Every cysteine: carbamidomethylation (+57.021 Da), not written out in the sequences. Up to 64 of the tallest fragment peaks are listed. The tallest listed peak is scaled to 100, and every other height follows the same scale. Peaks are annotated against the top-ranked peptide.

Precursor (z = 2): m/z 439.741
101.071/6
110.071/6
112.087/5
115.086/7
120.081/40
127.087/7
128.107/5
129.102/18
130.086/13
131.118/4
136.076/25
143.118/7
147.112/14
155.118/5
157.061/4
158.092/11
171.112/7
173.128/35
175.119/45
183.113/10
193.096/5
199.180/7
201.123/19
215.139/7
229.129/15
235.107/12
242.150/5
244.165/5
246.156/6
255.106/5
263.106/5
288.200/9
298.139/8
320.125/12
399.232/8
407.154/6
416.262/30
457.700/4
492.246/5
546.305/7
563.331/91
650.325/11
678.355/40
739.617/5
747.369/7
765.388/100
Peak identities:
  765.39 y7
  563.33 y5
  175.12 y1
  120.08 immonium F
  678.36 y6
  173.13 a2
  416.26 y4
  201.12 b2
  229.13 y2-NH3
  320.13 internal DFG
  158.09 y1-NH3
  183.11 b2-H2O
  298.14 b3-H2O
  399.23 y4-NH3
  143.12 internal GL-CO
  171.11 internal GL
  546.31 y5-NH3
  246.16 y2
  407.15 internal SDFG
  112.09 immonium R-NH3
  242.15 internal GLA
Ranking:
- ISDFGLAR (prob. 0.99)
Chemical formula: C39H63N11O12 | Matched intensity: 72% | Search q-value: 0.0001 | Protein match: Interleukin-1 receptor-associated kinase 4 (IRAK4, Q9NWZ3) | Protein positions: 327-334 | Observed mass: 877.467 Da

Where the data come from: Source species: Homo sapiens. Sample conditions: strain: OSU-CLL; material: cells; treatment: alkyne-tagged analog 19; time: 2 h; extract: click-chemistry biotin azide streptavidin pull-down, tryptic digest. Enzyme used for proteolysis: trypsin. The measurements used Orbitrap Fusion Lumos as the mass spectrometer and HCD for fragmentation.